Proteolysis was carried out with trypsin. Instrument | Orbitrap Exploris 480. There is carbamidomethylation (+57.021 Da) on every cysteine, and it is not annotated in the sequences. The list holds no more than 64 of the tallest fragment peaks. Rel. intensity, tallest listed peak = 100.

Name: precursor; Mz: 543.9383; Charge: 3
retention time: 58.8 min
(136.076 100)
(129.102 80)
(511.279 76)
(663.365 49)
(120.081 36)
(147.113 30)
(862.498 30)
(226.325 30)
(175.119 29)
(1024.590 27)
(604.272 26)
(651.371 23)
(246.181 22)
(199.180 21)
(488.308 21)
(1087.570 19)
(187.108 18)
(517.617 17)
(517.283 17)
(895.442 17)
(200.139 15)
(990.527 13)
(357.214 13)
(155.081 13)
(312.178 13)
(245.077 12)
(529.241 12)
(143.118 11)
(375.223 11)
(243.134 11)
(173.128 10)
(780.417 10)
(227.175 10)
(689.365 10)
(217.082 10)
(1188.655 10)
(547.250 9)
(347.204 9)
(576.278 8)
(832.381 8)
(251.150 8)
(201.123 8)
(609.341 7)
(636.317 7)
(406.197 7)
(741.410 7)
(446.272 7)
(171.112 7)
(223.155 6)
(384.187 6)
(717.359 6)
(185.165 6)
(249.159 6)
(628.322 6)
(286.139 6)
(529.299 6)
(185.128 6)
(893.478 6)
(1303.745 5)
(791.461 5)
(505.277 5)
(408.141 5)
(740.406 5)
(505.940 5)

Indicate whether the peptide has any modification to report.
No modifications to list.

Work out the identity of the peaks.
129.10 y(1)-H2O, 136.08 Imm-Y, 147.11 y(1), 246.18 y(2), 286.14 internal GID, 357.21 y(3)-H2O, 375.22 y(3), 384.19 b(4)-H2O, 406.20 internal EYL, 408.14 internal DEY, 488.31 y(4), 547.25 b(5)-H2O, 604.27 b(6)-H2O, 651.37 y(5), 717.36 b(7)-H2O, 780.42 y(6), 832.38 b(8)-H2O, 895.44 y(7)

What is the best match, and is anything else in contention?
EGSKYGIDEYLEVK (0.99)